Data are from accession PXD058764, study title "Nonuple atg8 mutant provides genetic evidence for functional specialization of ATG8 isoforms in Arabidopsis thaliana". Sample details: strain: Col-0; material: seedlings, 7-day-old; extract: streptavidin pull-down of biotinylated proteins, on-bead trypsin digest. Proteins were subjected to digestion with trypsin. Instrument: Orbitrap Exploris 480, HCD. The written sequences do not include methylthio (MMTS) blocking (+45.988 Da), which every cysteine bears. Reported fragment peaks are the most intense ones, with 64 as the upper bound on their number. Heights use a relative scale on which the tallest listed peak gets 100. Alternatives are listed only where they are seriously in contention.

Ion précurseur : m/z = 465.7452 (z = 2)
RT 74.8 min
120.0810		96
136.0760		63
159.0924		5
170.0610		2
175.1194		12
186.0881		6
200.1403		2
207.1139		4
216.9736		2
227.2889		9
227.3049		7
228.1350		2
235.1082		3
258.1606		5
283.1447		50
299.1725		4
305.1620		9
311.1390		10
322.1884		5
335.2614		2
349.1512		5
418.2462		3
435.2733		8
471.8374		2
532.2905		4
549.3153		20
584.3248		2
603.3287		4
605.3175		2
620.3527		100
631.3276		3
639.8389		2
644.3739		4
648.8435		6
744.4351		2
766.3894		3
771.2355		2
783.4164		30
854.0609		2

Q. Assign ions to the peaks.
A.
175.1194 → y1
322.1884 → y2
435.2733 → y3
549.3153 → y4
620.3527 → y5
783.4164 → y6
311.1390 → b2
305.1620 → y2-NH3
418.2462 → y3-NH3
532.2905 → y4-NH3
603.3287 → y5-NH3
766.3894 → y6-NH3
283.1447 → a2
186.0881 → int AN
200.1403 → int NI-CO
207.1139 → int YA-CO
228.1350 → int NI
235.1082 → int YA
299.1725 → int ANI
349.1512 → int YAN
120.0810 → immonium F
136.0760 → immonium Y

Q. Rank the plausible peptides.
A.
- FYANIFR: 0.99

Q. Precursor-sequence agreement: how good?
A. Since the calculated m/z is 465.7452, the error works out to -0.1 ppm.

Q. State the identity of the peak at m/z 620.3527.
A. The peak at m/z 620.3527 comes from y5, that is, the last 5 residues (ANIFR), charge 1+.

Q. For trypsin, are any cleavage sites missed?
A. Zero.

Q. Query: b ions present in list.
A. b2.